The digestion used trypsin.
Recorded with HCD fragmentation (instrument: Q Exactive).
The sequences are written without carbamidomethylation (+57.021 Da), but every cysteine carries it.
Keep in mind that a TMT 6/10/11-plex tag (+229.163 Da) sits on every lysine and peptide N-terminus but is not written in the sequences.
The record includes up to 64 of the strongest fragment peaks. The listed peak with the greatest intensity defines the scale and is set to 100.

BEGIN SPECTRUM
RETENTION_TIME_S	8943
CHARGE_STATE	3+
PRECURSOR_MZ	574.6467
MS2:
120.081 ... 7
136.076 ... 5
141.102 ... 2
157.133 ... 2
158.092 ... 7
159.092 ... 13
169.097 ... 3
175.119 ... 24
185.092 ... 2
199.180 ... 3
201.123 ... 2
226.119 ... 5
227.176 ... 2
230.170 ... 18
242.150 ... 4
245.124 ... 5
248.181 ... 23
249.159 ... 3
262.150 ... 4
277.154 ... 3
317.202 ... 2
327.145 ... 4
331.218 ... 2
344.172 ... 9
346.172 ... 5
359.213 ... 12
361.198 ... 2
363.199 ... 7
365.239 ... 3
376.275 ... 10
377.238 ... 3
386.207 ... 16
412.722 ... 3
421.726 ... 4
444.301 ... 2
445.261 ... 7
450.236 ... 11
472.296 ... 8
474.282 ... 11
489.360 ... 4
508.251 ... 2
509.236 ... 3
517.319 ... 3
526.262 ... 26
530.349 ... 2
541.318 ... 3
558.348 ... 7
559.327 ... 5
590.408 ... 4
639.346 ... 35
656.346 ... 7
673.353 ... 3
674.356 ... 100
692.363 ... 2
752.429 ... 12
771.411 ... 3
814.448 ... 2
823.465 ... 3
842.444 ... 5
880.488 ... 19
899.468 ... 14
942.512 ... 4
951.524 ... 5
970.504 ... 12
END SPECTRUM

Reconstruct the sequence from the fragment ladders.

Precursor m/z 574.6467 at 3+ works out to 1720.918 Da neutral mass.

y series, C-terminal residue first, counted from water plus a proton (19.018):
y1 175.119: +156.101 = R
y2 262.150: +87.031 = S
y3 363.199: +101.049 = T
y4 526.262: +163.063 = Y
y5 639.346: +113.084 = L/I
y6 752.429: +113.083 = L/I
y7 823.465: +71.036 = A
y8 880.488: +57.023 = G
y9 951.524: +71.036 = A
From the last y ion to the whole peptide (MH+): 770.40 = an unresolved gap

b ions read from the N-terminal end; the starting point is a proton (1.007):
b1 359.213: +358.206 = E with the terminal +229.16
b2 472.296: +113.083 = L/I
b3 559.327: +87.031 = S
b4 674.356: +115.029 = D
b5 771.411: +97.055 = P
b6 842.444: +71.033 = A
b7 899.468: +57.024 = G
b8 970.504: +71.036 = A

So the match is ELSDPAGAIIYTSR, and its mass works out to 1720.920 Da. Note that the steps do not separate L from I.

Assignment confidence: almost certain
Annotated peaks: [(136.076, "immonium Y"), (141.102, "int. PA-28"), (158.092, "y1-17"), (169.097, "int. PA"), (175.119, "y1"), (199.180, "int. II-28"), (201.123, "int. LS"), (226.119, "int. PAG"), (227.176, "int. II"), (230.170, "tag ion"), (242.150, "int. GAI"), (245.124, "y2-17"), (249.159, "int. IY-28"), (262.150, "y2"), (277.154, "int. IY"), (331.218, "a1"), (346.172, "y3-17"), (359.213, "b1"), (363.199, "y3"), (444.301, "a2"), (472.296, "b2"), (508.251, "y4-18"), (509.236, "y4-17"), (526.262, "y4"), (541.318, "b3-18"), (559.327, "b3"), (639.346, "y5"), (656.346, "b4-18"), (673.353, "y13-18^2+"), (674.356, "b4"), (752.429, "y6"), (771.411, "b5"), (814.448, "a6"), (823.465, "y7"), (842.444, "b6"), (880.488, "y8"), (899.468, "b7"), (942.512, "a8"), (951.524, "y9"), (970.504, "b8")]